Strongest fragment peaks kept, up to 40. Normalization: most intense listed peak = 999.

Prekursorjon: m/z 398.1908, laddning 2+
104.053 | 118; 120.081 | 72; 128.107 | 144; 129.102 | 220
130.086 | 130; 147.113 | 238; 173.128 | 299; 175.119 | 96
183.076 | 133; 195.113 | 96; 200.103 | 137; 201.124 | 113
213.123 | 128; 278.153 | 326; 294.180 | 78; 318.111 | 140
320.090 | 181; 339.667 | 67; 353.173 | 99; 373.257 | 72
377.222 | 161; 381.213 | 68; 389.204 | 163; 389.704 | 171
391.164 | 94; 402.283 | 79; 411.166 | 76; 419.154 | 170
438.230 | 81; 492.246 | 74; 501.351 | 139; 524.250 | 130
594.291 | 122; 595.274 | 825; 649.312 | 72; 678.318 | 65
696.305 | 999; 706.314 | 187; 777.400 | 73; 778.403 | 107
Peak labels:
- y6, 696.305
- y2, 278.153
- a2, 173.128
- y1, 147.113
- y1-H2O, 129.102
- TCD internal, 320.090
- b4, 419.154
- y3, 377.222
- CDV internal, 318.111
- y1-NH3, 130.086
- immonium M, 104.053
- b2, 201.124
- a4, 391.164
- y4, 492.246
Putative IDs:
1. VTCDVMK, probability 0.99
Mods: none
Elemental formula: C32H58N8O11S2
Calculated monoisotopic mass: 794.3666 Da
Bonds covered: 6 of 6
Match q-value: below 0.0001

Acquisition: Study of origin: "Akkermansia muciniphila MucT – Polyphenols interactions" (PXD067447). Sample source (organism): Akkermansia muciniphila ATCC BAA-835. Sample details: strain: MucT (ATCC BAA-835); material: cells; medium: basal medium; treatment: vehicle control; time: 12 h. The protease used was trypsin. The measurements used Orbitrap Exploris 480 as the mass spectrometer and HCD for fragmentation.